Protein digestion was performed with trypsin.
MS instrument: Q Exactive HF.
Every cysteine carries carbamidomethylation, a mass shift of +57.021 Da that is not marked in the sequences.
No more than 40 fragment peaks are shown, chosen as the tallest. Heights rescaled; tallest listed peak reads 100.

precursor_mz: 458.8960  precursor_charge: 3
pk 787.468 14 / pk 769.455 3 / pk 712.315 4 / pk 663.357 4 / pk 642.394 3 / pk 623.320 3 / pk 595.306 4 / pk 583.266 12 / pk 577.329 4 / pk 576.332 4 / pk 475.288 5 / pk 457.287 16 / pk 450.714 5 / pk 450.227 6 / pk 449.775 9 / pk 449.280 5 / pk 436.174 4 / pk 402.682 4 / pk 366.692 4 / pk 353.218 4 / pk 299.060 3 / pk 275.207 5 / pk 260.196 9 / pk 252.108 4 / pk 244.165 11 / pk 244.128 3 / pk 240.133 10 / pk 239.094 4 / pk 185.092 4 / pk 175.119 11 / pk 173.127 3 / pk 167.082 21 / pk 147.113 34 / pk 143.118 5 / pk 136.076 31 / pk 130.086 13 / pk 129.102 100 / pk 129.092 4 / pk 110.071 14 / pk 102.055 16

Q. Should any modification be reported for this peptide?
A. Yes, the peptide carries cyclisation to pyroglutamate on the N-terminus.

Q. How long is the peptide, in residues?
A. Its length is 12 residues.

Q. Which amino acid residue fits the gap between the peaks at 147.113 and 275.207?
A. Here the gap is 128.094, a match for lysine (K) with its residue mass of 128.095.

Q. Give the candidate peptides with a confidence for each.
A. [Gln->pyro-Glu]-QKIDDESTAEKK
P(correct): 99%

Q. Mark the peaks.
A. 129.102 is y1-H2O, 147.113 is y1, 102.055 is imm. E, 130.086 is y1-NH3, 583.266 is b5, 240.133 is b2, 450.227 is b4-H2O, 475.288 is y4, 275.207 is y2, 353.218 is b3, 576.332 is y5, 712.315 is b6, 663.357 is y6, 623.320 is y11-H2O²⁺